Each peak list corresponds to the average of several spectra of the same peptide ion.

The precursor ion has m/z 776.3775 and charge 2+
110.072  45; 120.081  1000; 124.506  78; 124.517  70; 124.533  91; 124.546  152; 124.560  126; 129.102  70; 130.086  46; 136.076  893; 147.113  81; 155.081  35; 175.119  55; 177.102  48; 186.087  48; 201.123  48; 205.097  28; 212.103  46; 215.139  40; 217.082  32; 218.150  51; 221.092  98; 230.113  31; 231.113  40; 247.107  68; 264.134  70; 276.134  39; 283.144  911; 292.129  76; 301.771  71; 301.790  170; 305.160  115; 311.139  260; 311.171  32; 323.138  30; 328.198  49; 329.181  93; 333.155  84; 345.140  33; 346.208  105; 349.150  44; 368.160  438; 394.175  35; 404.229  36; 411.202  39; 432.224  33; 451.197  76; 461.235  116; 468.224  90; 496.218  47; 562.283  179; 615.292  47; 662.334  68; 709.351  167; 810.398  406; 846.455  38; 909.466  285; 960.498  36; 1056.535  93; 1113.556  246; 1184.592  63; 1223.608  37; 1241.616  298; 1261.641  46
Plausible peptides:
1. FYGAGFVTFTDQAK, very high
Mods: none | Elemental formula: C74H102N16O21 | Monoisotopic mass: 1550.7405 Da | Matched intensity: 78% | Residues whose order the peaks leave open: F1-Y2
Peak annotations: imm. F 120.081, y1-H2O 129.102, y1-NH3 130.086, imm. Y 136.076, y1 147.113, int. GF-CO 177.102, int. GAG 186.087, y2-NH3 201.123, int. GF 205.097, int. TD 217.082, y2 218.150, int. YG 221.092, int. AGF 276.134, a2 283.144, int. YGA 292.129, b2 311.139, y3-H2O 328.198, y3-NH3 329.181, int. GAGF 333.155, int. TDQ 345.140, y3 346.208, int. YGAG 349.150, b3 368.160, y4 461.235, a5 468.224, b5 496.218, y5 562.283, y6 709.351, y7 810.398, y8 909.466, y9 1056.535, y10 1113.556, y11 1184.592, y12-H2O 1223.608, y12 1241.616

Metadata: Taxonomy: Escherichia coli. Spectra were acquired by HCD fragmentation.